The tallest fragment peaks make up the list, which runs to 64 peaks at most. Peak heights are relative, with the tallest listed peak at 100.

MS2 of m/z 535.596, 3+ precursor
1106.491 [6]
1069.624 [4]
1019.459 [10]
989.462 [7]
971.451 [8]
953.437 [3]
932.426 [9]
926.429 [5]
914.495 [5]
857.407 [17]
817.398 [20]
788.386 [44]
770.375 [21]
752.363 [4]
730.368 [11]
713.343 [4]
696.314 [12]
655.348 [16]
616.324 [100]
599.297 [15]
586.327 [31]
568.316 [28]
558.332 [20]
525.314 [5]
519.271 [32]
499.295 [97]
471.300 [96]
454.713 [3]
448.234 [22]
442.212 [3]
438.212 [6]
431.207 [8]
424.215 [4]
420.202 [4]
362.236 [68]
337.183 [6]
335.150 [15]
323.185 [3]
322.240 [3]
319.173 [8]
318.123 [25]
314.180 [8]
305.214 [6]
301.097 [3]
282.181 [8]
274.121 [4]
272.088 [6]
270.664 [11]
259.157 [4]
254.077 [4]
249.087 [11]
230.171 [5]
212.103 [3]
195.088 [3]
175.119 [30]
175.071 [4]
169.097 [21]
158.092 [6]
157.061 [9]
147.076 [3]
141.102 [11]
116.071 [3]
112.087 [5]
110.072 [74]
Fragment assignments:
y_1	175.119
y_2	335.150
y_3	448.234
y_4	519.271
y_5	616.324
y_6	730.368
y_7	817.398
y_8	932.426
y_9	1019.459
y_10	1106.491
b_1	362.236
b_2	499.295
b_3	586.327
b_4(2+)	337.183
b_5	788.386
b_6(2+)	438.212
b_7	989.462
y_1-NH3	158.092
y_2-NH3	318.123
y_3-NH3	431.207
y_5-NH3	599.297
y_6-NH3	713.343
b_3-H2O	568.316
b_4-H2O	655.348
b_5-H2O	770.375
b_6-H2O	857.407
b_7-H2O	971.451
a_2	471.300
a_3	558.332
internal PA-CO	141.102
internal SS-CO	147.076
internal SS-H2O	157.061
internal PA	169.097
internal SS	175.071
internal NP	212.103
internal IC(+57.02)	274.121
internal PAI	282.181
internal PAIC(+57.02)	442.212
immonium H	110.072
immonium R-NH3	112.087
intact tag	305.214
Ranked matches:
  (+304.21)-GHSSDSNPAIC(+57.02)R: 99%
Modified residues: a TMTpro tag on the N-terminus and carbamidomethylation on C11; Chemical formula: C58[13C]7H106N20[15N]2O23S; Explained intensity: 89%; Source protein: RRP12-like protein (RRP12, Q5JTH9); Protein positions: 21-32

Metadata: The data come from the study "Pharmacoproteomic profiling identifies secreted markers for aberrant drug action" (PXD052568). Source species: Homo sapiens. Sample conditions: strain: HepaRG. The peptides result from digestion with trypsin.